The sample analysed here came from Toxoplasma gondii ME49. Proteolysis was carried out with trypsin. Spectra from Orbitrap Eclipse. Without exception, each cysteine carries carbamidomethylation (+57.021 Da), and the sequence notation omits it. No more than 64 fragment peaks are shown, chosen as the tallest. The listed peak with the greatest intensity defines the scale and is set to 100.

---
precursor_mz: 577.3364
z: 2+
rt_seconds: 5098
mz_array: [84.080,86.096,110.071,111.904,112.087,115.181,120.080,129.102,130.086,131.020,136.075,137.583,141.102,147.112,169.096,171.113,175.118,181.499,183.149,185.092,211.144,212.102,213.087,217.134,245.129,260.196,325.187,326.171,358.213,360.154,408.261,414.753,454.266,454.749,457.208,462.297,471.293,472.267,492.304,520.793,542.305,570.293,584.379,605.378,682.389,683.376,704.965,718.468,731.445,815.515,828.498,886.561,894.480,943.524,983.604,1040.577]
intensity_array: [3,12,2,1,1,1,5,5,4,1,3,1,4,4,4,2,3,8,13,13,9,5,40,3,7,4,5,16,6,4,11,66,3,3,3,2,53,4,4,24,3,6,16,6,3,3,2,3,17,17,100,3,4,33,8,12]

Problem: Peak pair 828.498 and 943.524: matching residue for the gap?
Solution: Observed 115.026, residue mass 115.027, matched to aspartate (D).

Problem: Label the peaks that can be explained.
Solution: {"147.112": "y1", "260.196": "y2", "471.293": "y4", "584.379": "y5", "731.445": "y6", "828.498": "y7", "414.753": "y7++", "943.524": "y8", "472.267": "y8++", "1040.577": "y9", "520.793": "y9++", "211.144": "b2", "326.171": "b3", "570.293": "b5", "683.376": "b6", "894.480": "b8", "129.102": "y1-H2O", "130.086": "y1-NH3", "454.266": "y4-NH3", "183.149": "a2", "185.092": "PD-CO internal", "212.102": "PN internal", "213.087": "PD internal", "217.134": "PF-CO internal", "245.129": "PF internal", "325.187": "LPN internal", "358.213": "PFL internal", "360.154": "DPF internal", "457.208": "PDPF internal", "682.389": "PFLPNL internal", "84.080": "imm(K-NH3)", "86.096": "imm(L/I)", "120.080": "imm(F)"}

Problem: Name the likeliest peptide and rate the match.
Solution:
- LPDPFLPNLK, 99%